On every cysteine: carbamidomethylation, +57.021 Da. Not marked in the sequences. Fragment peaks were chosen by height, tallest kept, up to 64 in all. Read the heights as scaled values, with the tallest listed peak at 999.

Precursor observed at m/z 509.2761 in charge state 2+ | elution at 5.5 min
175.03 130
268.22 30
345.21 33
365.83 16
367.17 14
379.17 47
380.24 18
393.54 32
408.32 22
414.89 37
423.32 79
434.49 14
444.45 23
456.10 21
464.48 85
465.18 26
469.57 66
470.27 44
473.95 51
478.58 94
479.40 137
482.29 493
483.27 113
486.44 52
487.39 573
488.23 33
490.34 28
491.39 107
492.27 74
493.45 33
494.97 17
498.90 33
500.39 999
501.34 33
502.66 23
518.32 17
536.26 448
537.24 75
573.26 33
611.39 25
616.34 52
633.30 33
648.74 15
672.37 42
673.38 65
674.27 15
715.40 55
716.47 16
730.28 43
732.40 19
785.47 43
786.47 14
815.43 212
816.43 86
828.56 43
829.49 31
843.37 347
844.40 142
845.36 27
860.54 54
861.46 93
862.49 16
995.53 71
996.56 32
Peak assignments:
| m/z | ion |
|---|---|
| 175.03 | y1 +R |
| 345.21 | y3 +GI |
| 482.29 | y4 +H |
| 633.30 | y5 +E(na) |
| 423.32 | y7^2 +LV |
| 473.95 | y8^2 +T |
| 536.26 | b5 |
| 673.38 | b6 +H |
| 730.28 | b7 +G |
| 843.37 | b8 +I |
| 616.34 | y5-NH3 |
| 715.40 | y6-NH3 |
| 268.22 | b3-H2O |
| 815.43 | a8 |
| 500.39 | precursor-H2O^2 |
| 483.27 | y4 isotope |
| 537.24 | b5 isotope |
| 674.27 | b6 isotope |
| 716.47 | y6-NH3 isotope |
| 844.40 | b8 isotope |
Peptide call: ATLVEHGIR plus a sodium ion in place of a proton (+21.982 Da), site not determined
Probability: 90%
Taxon: Mus musculus

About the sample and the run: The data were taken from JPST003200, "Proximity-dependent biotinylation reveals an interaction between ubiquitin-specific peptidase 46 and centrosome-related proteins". The sample material stems from Mus musculus. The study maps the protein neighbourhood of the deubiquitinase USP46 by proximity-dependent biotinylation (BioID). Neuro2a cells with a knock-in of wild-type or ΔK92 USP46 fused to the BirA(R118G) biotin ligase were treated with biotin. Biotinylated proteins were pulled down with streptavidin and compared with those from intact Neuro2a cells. Recorded for this sample: strain: Neuro2a; material: cells; treatment: biotin; extract: streptavidin pull-down, SDS-PAGE gel slice, in-gel trypsin digest; method: nanoLC C18, LTQ-Orbitrap Velos Pro, data-dependent CID. Cleaved with trypsin. Low-resolution MS/MS; allow 0.5 m/z on fragment masses.